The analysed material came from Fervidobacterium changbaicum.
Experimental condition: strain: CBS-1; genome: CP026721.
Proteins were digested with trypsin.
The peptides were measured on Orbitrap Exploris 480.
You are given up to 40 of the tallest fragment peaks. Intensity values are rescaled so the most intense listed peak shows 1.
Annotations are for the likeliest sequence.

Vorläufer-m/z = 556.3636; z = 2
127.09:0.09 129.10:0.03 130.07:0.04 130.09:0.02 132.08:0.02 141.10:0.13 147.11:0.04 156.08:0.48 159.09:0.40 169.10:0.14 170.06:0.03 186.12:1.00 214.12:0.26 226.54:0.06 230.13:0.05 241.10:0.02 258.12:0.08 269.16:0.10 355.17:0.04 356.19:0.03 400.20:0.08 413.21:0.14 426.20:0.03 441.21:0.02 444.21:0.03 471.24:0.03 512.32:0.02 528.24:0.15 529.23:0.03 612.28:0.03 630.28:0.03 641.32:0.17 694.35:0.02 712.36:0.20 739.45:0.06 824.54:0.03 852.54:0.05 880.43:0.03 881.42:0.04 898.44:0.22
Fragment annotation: {"y1": 147.11, "b4": 512.32, "b6": 739.45, "b7": 852.54, "y1-H2O": 129.10, "y1-NH3": 130.09, "y7-H2O": 824.54}
Possible identities:
* RLEIINLIK, 70%
* something unlisted, 30%